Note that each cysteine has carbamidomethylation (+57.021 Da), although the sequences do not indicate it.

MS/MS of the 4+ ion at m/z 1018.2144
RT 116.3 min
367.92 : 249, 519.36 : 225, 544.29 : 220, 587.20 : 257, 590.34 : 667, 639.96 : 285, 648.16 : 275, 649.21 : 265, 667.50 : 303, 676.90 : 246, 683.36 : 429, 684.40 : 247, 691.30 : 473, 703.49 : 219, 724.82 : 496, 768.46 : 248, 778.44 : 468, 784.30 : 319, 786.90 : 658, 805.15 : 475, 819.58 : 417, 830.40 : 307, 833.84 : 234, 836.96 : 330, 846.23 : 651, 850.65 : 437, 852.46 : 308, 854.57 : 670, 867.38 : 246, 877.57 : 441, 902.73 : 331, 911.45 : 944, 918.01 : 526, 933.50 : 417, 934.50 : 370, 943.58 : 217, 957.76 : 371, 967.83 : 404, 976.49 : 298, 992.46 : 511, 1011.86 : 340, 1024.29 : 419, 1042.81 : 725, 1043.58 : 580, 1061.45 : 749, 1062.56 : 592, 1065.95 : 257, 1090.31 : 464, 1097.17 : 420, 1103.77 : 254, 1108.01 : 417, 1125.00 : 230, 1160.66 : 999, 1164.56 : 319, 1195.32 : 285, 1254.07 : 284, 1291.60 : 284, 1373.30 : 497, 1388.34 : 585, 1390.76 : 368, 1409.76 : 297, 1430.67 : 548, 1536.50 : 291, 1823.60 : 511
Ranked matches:
1. MEENHHSTAEELQATLQ(+0.98)ELSDQQQMVQELTAENEK - 25%
2. MEENHHSTAEELQATLQELSDQQQMVQELTAENEK selected as M+1 - 20%
3. MEENHHSTAEELQATLQELSDQ(+0.98)QQMVQELTAENEK - 15%
4. MEENHHSTAEELQATLQELSDQQ(+0.98)QMVQELTAENEK - 10%
Annotated peaks (first sequence): 519.36 = y_4, 590.34 = y_5, 648.16 = b_11^2+, 691.30 = y_6, 778.44 = b_6, 911.45 = b_16^2+, 933.50 = y_8, 1061.45 = y_9, 1062.56 = y_9 isotope, 1097.17 = b_19^2+, 1125.00 = y_19^2+, 1160.66 = y_10, 1291.60 = y_11, 1388.34 = y_24^2+, 1536.50 = b_13

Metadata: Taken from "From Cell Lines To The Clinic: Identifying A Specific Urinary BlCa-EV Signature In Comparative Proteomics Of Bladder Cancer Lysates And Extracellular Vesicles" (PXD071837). Sampled organism(s): Homo sapiens. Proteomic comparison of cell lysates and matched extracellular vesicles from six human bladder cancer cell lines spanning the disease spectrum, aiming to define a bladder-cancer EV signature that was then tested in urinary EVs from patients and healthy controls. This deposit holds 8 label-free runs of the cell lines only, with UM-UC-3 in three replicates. Enzymatic digestion was performed using trypsin. The measurements used Orbitrap Eclipse as the mass spectrometer and HCD for fragmentation. Expect fragment mass errors of up to 0.5 m/z.